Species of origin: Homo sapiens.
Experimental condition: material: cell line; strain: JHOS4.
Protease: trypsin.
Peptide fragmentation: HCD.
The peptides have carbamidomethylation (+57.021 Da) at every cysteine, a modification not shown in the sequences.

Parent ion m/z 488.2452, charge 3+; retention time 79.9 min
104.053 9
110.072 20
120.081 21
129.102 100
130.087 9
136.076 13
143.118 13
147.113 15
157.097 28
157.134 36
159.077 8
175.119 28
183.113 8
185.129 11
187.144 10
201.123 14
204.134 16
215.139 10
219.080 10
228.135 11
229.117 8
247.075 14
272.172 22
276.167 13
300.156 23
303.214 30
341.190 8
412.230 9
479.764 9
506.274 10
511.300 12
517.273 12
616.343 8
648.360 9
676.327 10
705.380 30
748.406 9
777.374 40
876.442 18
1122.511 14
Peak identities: y1 +R = 175.119, y2 +K = 303.214, y5 +EED = 676.327, y6 +T = 777.374, y7 +V = 876.442, y9 +N(+0.98)M = 1122.511, b2 +GV = 157.097, b3 +A = 228.135, a2 = 129.102, internal AI-CO = 157.134, internal VT-H2O = 183.113, internal AI = 185.129, internal VT = 201.123, internal N(+0.98)M-CO = 219.080, internal IN(+0.98) = 229.117, internal N(+0.98)M = 247.075, internal AIN(+0.98) = 300.156, imm. M = 104.053
Putative peptide: GVAIN(+0.98)MVTEEDKR
Match confidence: 0.99
Mods: deamidation on N5; Formula: C60H103N17O23S; Mass error: +0.3 ppm; Intensity explained: 59%; Backbone bonds with an ion: 8 of 12; Protein: Eukaryotic initiation factor 4A-I (EIF4A1, P60842); Position in protein: 370-382; Precursor neutral mass: 1461.714 Da